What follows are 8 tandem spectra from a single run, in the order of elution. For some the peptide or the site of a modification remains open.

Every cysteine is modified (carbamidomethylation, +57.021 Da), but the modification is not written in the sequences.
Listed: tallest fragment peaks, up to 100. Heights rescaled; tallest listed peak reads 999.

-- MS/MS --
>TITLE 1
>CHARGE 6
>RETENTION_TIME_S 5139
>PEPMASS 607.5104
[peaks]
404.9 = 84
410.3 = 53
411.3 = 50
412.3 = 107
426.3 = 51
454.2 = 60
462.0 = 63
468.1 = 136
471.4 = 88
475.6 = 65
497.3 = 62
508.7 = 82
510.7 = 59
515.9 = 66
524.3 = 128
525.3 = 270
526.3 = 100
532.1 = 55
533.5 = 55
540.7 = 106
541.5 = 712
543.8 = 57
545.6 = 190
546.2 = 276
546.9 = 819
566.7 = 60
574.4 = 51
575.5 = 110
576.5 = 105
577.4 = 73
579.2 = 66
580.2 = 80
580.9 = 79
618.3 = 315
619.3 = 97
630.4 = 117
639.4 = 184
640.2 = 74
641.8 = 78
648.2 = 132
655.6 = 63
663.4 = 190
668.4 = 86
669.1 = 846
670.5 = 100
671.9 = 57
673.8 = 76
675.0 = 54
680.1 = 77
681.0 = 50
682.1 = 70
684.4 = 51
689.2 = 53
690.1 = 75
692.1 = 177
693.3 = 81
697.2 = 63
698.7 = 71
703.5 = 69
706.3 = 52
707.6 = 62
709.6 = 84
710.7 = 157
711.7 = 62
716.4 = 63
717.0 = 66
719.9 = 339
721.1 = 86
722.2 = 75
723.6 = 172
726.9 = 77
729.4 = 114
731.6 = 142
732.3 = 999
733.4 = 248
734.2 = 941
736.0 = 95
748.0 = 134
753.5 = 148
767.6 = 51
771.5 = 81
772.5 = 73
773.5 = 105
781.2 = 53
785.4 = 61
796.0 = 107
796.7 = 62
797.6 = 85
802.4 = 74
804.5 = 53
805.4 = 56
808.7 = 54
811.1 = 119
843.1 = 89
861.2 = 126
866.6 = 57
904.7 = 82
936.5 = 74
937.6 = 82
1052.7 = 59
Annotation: {"618.3": "y(5)", "731.6": "y(6) +I", "719.9": "y(13)²⁺", "412.3": "b(4)", "732.3": "b(14)²⁺", "669.1": "b(19)³⁺", "619.3": "y(5) 13C"}
Peptide: N[+0.9840]APKNALPAERIADQKAVDAKLLPAIKAIPNMKE
Match confidence: 45%
Other candidates: NAPKN[+0.9840]ALPAERIADQKAVDAKLLPAIKAIPNMKE, probability 25%; NAPKNALPAERIADQKAVDAKLLPAIKAIPN[+0.9840]MKE, probability 15%

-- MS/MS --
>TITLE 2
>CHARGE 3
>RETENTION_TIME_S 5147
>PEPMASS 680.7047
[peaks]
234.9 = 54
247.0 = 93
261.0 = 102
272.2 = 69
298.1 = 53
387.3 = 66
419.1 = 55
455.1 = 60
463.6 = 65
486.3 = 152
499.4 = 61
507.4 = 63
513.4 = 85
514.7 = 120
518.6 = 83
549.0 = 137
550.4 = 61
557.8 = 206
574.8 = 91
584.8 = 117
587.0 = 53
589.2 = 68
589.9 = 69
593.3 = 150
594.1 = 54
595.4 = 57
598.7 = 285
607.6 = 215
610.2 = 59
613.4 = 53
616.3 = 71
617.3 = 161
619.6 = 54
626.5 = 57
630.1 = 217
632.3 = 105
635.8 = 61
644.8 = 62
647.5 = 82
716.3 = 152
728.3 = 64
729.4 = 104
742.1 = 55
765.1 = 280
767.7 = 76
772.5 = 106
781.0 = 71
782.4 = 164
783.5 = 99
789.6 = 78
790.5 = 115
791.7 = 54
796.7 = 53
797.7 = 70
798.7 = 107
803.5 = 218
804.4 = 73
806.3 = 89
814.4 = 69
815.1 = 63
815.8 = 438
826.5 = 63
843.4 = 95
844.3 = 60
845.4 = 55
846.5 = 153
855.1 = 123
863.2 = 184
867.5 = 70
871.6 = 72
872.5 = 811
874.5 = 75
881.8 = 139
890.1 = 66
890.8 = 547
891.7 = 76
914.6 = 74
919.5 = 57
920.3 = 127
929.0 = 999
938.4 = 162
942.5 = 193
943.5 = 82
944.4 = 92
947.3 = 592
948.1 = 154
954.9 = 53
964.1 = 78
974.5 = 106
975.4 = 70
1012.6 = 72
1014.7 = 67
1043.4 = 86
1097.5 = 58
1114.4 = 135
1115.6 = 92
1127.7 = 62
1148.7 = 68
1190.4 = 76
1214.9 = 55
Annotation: {"261.0": "y(2) +LE", "617.3": "y(5) +RAE", "716.3": "y(6) +V", "803.5": "y(7) +S", "874.5": "y(8) +A", "486.3": "y(9)²⁺ +P", "514.7": "y(10)²⁺ +G", "630.1": "y(12)²⁺ +N[+0.9840]D", "765.1": "y(15)²⁺ +KAA", "815.8": "y(16)²⁺ +T", "964.1": "y(19)²⁺ +AIL", "298.1": "b(3) +LAI", "782.4": "b(8)", "1012.6": "b(10) +N[+0.9840]D", "790.5": "b(16)²⁺", "890.8": "b(18)²⁺ +AE", "947.3": "b(19)²⁺ +L", "574.8": "b(12)-H2O²⁺", "783.5": "b(8) 13C", "804.4": "y(7) 13C"}
Peptide: LAILTKAAN[+0.9840]DGPASVRAELE
Match confidence: 90%

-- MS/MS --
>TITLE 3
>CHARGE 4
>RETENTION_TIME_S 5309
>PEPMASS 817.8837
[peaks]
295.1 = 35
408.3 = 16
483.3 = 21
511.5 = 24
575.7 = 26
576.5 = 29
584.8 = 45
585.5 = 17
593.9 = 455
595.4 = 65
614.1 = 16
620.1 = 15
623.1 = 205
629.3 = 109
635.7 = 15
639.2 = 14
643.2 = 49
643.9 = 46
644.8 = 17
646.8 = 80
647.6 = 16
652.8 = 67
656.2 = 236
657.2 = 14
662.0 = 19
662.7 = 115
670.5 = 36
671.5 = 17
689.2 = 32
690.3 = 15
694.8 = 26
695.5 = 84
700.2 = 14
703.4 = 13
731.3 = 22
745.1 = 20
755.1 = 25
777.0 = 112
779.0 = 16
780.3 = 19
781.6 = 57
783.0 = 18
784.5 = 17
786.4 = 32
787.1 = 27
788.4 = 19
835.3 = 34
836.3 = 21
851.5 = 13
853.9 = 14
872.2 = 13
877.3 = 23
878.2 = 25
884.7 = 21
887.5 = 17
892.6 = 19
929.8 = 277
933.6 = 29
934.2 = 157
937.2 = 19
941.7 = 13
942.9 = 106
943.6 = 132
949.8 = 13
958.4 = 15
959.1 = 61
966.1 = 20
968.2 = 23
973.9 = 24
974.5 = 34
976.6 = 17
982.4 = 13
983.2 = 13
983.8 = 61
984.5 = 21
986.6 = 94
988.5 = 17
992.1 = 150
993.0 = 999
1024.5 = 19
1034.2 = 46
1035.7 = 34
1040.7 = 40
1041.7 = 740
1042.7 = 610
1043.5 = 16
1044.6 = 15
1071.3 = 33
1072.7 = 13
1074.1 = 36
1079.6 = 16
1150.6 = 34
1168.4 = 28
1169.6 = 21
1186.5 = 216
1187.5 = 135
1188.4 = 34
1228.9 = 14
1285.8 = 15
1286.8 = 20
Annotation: {"295.1": "y(2) +FE", "483.3": "y(4) +ST", "786.4": "y(6) +FR", "974.5": "y(8) +ST", "1186.5": "y(10) +PD", "593.9": "y(10)²⁺", "942.9": "b(18)²⁺", "629.3": "b(18)³⁺", "929.8": "b(26)³⁺", "777.0": "b(15)-H2O²⁺", "623.1": "b(18)-H2O³⁺", "656.2": "b(12)²⁺ or b(19)-H2O³⁺", "992.1": "b(28)³⁺ or b(19)²⁺", "1187.5": "y(10) 13C"}
Peptide: AQNDFNGAKDHLSN[+0.9840]GVNTVVPDSTFRSTFE
Match confidence: 70%
Other candidates: AQNDFN[+0.9840]GAKDHLSNGVNTVVPDSTFRSTFE, probability 10%

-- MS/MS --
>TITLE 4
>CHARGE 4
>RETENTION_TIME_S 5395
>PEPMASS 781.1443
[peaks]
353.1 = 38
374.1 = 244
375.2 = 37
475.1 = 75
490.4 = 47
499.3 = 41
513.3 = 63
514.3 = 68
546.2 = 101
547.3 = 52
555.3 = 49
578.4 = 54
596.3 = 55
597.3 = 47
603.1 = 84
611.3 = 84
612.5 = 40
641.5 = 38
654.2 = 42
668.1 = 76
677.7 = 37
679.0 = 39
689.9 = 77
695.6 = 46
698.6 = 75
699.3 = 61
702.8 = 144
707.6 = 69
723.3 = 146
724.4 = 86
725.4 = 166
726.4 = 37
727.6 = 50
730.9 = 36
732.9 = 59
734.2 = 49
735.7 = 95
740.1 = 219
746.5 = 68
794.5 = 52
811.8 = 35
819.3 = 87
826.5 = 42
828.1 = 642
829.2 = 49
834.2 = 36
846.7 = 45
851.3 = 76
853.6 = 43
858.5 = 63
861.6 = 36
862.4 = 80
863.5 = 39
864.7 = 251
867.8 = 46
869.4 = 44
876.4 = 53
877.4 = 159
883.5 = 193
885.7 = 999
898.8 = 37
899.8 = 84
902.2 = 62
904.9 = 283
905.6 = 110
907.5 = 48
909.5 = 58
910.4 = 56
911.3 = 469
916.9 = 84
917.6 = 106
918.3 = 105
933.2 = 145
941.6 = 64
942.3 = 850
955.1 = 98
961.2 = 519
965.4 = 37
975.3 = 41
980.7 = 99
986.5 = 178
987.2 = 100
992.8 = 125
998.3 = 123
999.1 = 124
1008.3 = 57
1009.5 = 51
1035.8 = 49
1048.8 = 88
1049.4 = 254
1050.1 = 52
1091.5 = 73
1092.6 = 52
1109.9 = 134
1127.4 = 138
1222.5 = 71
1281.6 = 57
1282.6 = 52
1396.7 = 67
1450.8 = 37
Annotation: {"374.1": "y(3) +PEE", "475.1": "y(4) +T", "828.1": "y(14)²⁺", "885.7": "y(15)²⁺ +N[+0.9840]", "942.3": "y(16)²⁺ +L", "998.3": "y(17)²⁺ +L", "1049.4": "y(18)²⁺ +T", "1127.4": "y(20)²⁺ +GV", "864.7": "y(23)³⁺ +PLK", "961.2": "y(25)³⁺ +EC", "869.4": "b(7)", "904.9": "b(16)²⁺", "883.5": "b(23)³⁺", "916.9": "b(24)³⁺ +T", "723.3": "b(6)-H2O", "725.4": "b(13)-H2O²⁺", "611.3": "b(5)-NH3 or b(11)-H2O²⁺", "986.5": "b(17)²⁺ or b(26)-H2O³⁺", "375.2": "y(3) 13C", "724.4": "b(6)-H2O 13C"}
Peptide: QIECPLKGVTLLN[+0.9840]SPRYNKDTAFTPEE
Match confidence: 90%
Other candidates: QIECPLKGVTLLNSPRYN[+0.9840]KDTAFTPEE, probability 5%

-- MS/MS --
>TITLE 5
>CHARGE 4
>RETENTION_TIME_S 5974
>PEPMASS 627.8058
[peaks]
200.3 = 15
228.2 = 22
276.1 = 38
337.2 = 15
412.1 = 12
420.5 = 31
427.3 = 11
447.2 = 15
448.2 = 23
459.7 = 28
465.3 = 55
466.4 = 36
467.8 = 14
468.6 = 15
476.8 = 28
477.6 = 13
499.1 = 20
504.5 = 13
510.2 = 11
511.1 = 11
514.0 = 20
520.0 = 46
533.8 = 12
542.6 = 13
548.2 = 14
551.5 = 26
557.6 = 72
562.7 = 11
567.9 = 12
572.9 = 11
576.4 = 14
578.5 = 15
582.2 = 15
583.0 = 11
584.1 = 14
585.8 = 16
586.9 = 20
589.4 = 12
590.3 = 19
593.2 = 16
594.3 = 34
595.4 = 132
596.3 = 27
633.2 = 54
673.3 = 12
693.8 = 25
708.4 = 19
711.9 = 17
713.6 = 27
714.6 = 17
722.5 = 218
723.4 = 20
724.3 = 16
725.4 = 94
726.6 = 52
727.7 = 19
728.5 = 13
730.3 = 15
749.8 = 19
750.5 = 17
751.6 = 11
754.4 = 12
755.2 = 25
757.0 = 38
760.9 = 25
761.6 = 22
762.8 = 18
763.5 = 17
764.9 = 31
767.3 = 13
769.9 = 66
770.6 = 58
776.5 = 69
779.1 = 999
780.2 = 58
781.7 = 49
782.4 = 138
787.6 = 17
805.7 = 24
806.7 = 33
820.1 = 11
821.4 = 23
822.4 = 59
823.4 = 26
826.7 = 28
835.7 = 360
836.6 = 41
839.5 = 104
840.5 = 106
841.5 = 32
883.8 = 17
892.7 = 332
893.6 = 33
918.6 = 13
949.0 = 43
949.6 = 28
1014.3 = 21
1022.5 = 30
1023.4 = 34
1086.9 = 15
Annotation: {"465.3": "y(4)", "725.4": "y(6) +LF", "839.5": "y(7) +N", "693.8": "b(13)²⁺", "722.5": "b(14)²⁺ +G", "779.1": "b(15)²⁺ +L", "835.7": "b(16)²⁺ +I", "892.7": "b(17)²⁺ +N", "949.0": "b(18)²⁺ +L", "1022.5": "b(19)²⁺ +F", "448.2": "y(4)-NH3", "594.3": "y(5)-H2O", "821.4": "y(7)-H2O", "822.4": "y(7)-NH3", "595.4": "b(17)³⁺ or y(5)-NH3", "823.4": "y(7)-NH3 13C"}
Peptide: TKGDVENHDSSTN[+0.9840]GLINLFKNGF
Match confidence: 80%
Other candidates: TKGDVEN[+0.9840]HDSSTNGLINLFKNGF, probability 15%

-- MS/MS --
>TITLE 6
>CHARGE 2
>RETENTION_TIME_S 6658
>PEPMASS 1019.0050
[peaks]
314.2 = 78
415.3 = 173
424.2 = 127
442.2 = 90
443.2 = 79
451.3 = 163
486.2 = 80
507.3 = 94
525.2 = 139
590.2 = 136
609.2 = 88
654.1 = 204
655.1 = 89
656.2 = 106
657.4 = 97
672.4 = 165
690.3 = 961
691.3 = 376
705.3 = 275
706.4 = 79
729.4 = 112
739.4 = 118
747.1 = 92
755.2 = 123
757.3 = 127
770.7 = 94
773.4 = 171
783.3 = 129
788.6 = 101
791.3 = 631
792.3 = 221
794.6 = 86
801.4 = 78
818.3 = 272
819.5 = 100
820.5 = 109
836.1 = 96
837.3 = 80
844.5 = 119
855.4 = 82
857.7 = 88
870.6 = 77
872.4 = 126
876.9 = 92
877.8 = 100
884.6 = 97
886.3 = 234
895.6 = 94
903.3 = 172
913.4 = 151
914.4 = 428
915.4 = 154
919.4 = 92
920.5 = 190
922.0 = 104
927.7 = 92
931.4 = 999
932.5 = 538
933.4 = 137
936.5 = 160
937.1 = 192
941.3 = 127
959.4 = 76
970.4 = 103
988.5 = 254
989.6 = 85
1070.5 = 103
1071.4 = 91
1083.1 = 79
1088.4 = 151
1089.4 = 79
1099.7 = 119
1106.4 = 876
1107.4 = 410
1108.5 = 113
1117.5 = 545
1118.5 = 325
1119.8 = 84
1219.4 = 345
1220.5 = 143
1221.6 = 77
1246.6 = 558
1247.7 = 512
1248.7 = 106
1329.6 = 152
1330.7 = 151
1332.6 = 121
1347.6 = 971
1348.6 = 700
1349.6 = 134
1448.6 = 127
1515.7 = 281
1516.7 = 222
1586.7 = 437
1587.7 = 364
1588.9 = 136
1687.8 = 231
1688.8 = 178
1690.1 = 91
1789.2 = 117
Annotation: {"451.3": "y(4)", "690.3": "y(7) +PAA", "791.3": "y(8) +T", "920.5": "y(9) +E", "1106.4": "y(11) +GE", "1219.4": "y(12) +L", "1332.6": "y(13) +L", "443.2": "b(4)", "590.2": "b(5) +F", "705.3": "b(6) +D", "818.3": "b(7) +L", "931.4": "b(8) +L", "988.5": "b(9) +G", "1117.5": "b(10) +E", "1246.6": "b(11) +E", "1347.6": "b(12) +T", "1515.7": "b(14) +PA", "1586.7": "b(15) +A", "1687.8": "b(16) +T", "844.5": "b(16)²⁺", "1088.4": "y(11)-H2O", "801.4": "b(7)-NH3", "913.4": "b(8)-H2O", "914.4": "b(8)-NH3", "970.4": "b(9)-H2O", "1329.6": "b(12)-H2O", "691.3": "y(7) 13C", "706.4": "b(6) 13C", "792.3": "y(8) 13C", "819.5": "b(7) 13C", "915.4": "b(8)-NH3 13C", "932.5": "b(8) 13C", "989.6": "b(9) 13C", "1089.4": "y(11)-H2O 13C", "1107.4": "y(11) 13C", "1118.5": "b(10) 13C", "1220.5": "y(12) 13C", "1247.7": "b(11) 13C", "1330.7": "b(12)-H2O 13C", "1348.6": "b(12) 13C", "1516.7": "b(14) 13C", "1587.7": "b(15) 13C", "1688.8": "b(16) 13C"}
Peptide: SKNLFDLLGEETPAATTTE
Match confidence: 99%

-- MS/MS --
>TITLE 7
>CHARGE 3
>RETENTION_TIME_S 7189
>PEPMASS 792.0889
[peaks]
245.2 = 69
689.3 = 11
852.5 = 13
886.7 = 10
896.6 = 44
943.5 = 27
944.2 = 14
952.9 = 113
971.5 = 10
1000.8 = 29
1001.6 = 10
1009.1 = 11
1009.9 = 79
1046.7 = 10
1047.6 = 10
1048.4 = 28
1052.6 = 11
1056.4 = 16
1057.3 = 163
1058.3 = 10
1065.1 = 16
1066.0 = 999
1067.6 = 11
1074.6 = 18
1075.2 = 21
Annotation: {"245.2": "y(2) +PE", "952.9": "b(18)²⁺", "1066.0": "b(20)²⁺ +IL", "943.5": "b(18)-H2O²⁺", "1057.3": "b(20)-NH3²⁺"}
Peptide: LIPSN[+0.9840]SNKGTALQYITSNILPE
Match confidence: 20%
Other candidates: LIPSNSN[+0.9840]KGTALQYITSNILPE, probability 20%; LIPSNSNKGTALQYITSN[+0.9840]ILPE, probability 5%; LRTENISELLPKQYSNILEN, probability 5%

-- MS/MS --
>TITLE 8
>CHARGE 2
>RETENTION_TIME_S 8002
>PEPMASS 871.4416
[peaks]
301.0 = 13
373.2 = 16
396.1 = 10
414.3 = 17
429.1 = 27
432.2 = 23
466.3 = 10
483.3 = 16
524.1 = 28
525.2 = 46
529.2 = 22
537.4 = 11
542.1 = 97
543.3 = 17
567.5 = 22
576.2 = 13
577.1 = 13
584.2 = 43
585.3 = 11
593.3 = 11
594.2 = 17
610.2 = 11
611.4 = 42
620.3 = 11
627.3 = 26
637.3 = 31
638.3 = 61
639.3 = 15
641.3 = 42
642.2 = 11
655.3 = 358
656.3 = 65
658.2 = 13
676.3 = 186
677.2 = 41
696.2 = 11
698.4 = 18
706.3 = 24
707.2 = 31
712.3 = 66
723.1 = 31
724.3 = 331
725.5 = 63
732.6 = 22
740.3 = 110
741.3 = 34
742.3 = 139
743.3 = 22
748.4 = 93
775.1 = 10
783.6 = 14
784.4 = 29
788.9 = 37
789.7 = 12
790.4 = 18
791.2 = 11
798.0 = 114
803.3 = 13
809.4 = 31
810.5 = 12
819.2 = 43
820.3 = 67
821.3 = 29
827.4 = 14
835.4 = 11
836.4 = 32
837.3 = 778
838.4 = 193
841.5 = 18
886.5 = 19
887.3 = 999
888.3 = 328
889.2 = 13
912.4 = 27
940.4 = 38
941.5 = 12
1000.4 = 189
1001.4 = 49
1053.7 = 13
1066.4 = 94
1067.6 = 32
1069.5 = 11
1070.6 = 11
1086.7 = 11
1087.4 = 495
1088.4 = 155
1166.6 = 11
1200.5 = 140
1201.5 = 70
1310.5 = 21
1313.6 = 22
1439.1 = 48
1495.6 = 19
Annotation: {"432.2": "y(4)", "676.3": "y(6) +PF", "887.3": "y(8) +PN", "1000.4": "y(9) +I", "1087.4": "y(10) +S", "1200.5": "y(11) +I", "1313.6": "y(12) +I", "429.1": "b(4)", "542.1": "b(5) +I", "655.3": "b(6) +I", "742.3": "b(7) +S", "1066.4": "b(10) +IPN", "1310.5": "b(12) +PF", "524.1": "b(5)-H2O", "525.2": "b(5)-NH3", "637.3": "b(6)-H2O", "638.3": "b(6)-NH3", "724.3": "b(7)-H2O", "837.3": "b(8)-H2O", "627.3": "a(6)", "543.3": "b(5) 13C", "639.3": "b(6)-NH3 13C", "656.3": "b(6) 13C", "677.2": "y(6) 13C", "743.3": "b(7) 13C", "888.3": "y(8) 13C", "1001.4": "y(9) 13C", "1088.4": "y(10) 13C", "1201.5": "y(11) 13C"}
Peptide: N[+0.9840]GQQIISIPNPFQGVE
Match confidence: 75%
Other candidates: NGQ[+0.9840]QIISIPNPFQGVE, probability 15%

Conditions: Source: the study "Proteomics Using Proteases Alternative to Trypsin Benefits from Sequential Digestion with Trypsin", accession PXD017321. This one is from Schizosaccharomyces pombe OY26. The study compares proteases alternative to trypsin (elastase, AspN, GluC, chymotrypsin, proteinase K), alone or in sequential digestion with trypsin, for protein identification and sequence coverage in fission yeast whole cell lysates. The runs deposited here are replicate digests of one lysate with AspN or GluC. Sample details: strain: oy26; material: whole cell lysate; extract: in-gel digest with GluC. Proteolysis was carried out with Glu-C. Spectra were acquired by CID fragmentation; the instrument was LTQ Orbitrap Elite. Low-resolution MS/MS; allow 0.5 m/z on fragment masses.